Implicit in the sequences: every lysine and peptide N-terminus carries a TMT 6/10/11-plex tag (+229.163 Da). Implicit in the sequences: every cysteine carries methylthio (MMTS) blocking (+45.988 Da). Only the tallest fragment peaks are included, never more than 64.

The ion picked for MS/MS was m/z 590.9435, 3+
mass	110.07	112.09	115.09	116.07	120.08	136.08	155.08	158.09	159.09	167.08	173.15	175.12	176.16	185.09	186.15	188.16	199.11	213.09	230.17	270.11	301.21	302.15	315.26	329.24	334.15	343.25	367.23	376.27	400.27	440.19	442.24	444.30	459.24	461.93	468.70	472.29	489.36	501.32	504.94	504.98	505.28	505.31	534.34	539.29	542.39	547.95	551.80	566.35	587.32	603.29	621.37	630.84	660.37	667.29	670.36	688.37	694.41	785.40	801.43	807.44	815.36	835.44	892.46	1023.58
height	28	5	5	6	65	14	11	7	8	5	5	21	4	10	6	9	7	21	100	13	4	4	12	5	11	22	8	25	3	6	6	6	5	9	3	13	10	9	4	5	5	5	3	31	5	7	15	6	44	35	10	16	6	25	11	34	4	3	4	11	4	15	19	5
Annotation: 230.17: tag ion; 120.08: F immonium; 587.32: b3; 603.29: y5-CH4SO; 688.37: b4; 667.29: y5; 343.25: b1; 175.12: y1; 892.46: b6; 835.44: b5; 472.29: b2; 270.11: internal GPD; 315.26: a1; 807.44: a5; 670.36: b4-H2O; 334.15: y5^2+; 158.09: y1-NH3; 660.37: a4; 440.19: y7^2+; 444.30: a2; 112.09: R-NH3 immonium; 815.36: y7-CH4SO; 302.15: y5-CH4SO^2+; 468.70: y8^2+
Call: LEDTFGPDPTM(+15.99)M(+15.99)R
Assignment confidence: high
Chemical formula: C72[13C]4H120N17[15N]O26S2
Cleavages seen: 8 of 12
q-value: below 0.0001
Order not fixed by the main ion series: P7-D8, P9-M12

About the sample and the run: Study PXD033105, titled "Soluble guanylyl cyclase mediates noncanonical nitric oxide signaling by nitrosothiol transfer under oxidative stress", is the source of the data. Organisms in this study: Mus musculus and Rattus norvegicus. Protease for the digest: trypsin. Spectrometer: Q Exactive HF.